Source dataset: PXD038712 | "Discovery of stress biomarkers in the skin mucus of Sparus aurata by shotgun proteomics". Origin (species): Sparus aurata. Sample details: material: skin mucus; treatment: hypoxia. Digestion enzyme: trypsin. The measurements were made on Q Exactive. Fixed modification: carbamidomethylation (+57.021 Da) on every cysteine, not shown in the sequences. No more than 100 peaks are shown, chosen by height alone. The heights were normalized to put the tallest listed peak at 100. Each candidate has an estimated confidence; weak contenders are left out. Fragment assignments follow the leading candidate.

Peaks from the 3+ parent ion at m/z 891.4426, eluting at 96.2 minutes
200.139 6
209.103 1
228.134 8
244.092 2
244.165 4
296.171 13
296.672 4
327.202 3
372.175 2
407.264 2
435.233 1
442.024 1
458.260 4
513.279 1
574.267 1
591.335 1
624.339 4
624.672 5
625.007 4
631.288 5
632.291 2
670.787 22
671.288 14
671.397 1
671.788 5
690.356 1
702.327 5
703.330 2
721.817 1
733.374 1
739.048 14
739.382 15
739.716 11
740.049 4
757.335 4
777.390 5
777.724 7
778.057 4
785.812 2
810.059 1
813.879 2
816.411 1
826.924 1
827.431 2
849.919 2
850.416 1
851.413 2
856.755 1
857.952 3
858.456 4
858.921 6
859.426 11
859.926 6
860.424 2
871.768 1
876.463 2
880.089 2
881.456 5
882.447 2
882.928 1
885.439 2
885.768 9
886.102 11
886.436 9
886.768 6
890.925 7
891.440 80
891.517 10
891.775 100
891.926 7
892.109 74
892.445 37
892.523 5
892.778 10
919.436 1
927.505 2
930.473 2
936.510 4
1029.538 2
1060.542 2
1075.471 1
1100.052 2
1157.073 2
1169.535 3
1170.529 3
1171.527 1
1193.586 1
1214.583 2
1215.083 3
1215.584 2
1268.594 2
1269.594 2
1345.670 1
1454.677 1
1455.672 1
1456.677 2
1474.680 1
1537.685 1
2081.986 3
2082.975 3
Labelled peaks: a(2) at 200.14, b(2) at 228.13, y(4)++ at 296.17, y(4)++ iso1 at 296.67, y(3) at 435.23, y(4) at 591.34, b(13)++ at 721.82, b(14)++ at 757.34, y(21)+++ at 777.39, y(21)+++ iso1 at 777.72, y(21)+++ iso2 at 778.06, b(15)++ at 813.88, y(15)++ at 857.95, y(7)-H2O at 858.46, y(7) at 876.46, precursor-H2O+++ at 885.44, precursor-NH3+++ at 885.77, precursor-NH3+++ iso1 at 886.10, precursor-NH3+++ iso2 at 886.44, precursor-NH3+++ iso3 at 886.77, precursor+++ at 891.44, precursor+++ iso1 at 891.78, precursor+++ iso2 at 892.11, precursor+++ iso3 at 892.45, y(8)-NH3 at 930.47, y(9)-NH3 at 1029.54, y(21)-NH3++ at 1157.07, y(22)-NH3++ at 1214.58, y(22)-NH3++ iso1 at 1215.08, y(22)-NH3++ iso2 at 1215.58, b(20) at 2081.99, b(20) iso1 at 2082.98
Peptide call: NIDDGTADRPYSHALVAGIDRYPR
Match probability: 90%
Formula: C115H178N36O38; Calculated mass: 2671.3103 Da; Precursor mass error: -1.6 ppm; Explained intensity: 62%; Bonds covered: 9 of 23; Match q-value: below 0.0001